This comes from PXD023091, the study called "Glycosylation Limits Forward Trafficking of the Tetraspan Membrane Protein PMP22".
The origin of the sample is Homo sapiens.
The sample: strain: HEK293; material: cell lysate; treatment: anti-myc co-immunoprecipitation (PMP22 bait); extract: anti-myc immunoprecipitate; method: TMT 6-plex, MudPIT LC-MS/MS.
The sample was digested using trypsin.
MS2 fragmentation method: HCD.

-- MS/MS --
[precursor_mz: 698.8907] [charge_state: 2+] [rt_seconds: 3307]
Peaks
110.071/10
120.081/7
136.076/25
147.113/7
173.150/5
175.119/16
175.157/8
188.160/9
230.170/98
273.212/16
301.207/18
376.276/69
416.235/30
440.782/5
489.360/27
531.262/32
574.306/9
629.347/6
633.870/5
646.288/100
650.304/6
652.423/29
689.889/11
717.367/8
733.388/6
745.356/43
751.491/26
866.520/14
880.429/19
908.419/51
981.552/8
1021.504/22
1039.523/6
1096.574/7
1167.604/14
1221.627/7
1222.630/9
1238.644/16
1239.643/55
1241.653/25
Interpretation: (tmt)-ADDDVYIK(tmt)
Confidence: 99%
Next best: none
Calculated mass: 1395.7651 Da
Bonds covered: 7 of 7
Identified fragments: imm(Y) 136.08, cleaved tag 230.17, a1 273.21, b1 301.21, y1 376.28, b2 416.24, y2 489.36, b3 531.26, b4 646.29, y3 652.42, precursor-18^2 689.89, a5 717.37, b5 745.36, y4 751.49, y5 866.52, a6 880.43, b6 908.42, y6 981.55, b7 1021.50, y7 1096.57